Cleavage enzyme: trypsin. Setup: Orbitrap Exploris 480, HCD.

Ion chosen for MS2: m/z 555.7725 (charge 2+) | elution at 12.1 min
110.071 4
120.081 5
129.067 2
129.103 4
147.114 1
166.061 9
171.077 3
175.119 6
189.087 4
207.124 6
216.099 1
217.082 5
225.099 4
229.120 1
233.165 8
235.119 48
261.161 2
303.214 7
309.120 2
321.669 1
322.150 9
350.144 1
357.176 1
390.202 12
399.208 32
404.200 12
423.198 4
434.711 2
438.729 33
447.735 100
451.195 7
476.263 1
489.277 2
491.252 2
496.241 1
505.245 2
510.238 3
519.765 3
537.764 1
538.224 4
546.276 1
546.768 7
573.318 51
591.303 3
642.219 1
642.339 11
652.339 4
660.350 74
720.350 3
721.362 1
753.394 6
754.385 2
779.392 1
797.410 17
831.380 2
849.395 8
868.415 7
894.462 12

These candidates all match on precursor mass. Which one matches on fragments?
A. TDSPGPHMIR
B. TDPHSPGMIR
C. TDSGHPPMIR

B, namely TDPHSPGMIR. Matched fragment ions of the b and y series: 5 for A, 12 for B and 5 for C.

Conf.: very high, 99%
Assignments: 110.071 Imm-H | 175.119 y1 | 189.087 a2 | 207.124 int PH-CO | 217.082 b2 | 225.099 int HS | 235.119 int PH | 321.669 y6-H2O^2+ | 322.150 int PHS | 350.144 int DPH | 390.202 y7-H2O^2+ | 399.208 y7^2+ | 423.198 a4 | 438.729 y8-H2O^2+ | 447.735 y8^2+ | 451.195 b4 | 476.263 y4 | 496.241 y9-H2O^2+ | 505.245 y9^2+ | 538.224 b5 | 546.768 p-H2O^2+ | 573.318 y5 | 642.339 y6-H2O | 660.350 y6 | 779.392 y7-H2O | 797.410 y7 | 894.462 y8
Likely co-fragmented peptide: AGIDTYADKR, 2+, precursor 555.28. Ions: 129.067 b2 | 303.214 y2 | 357.176 b4 | 489.277 y4 | 652.339 y5 | 753.394 y6 | 868.415 y7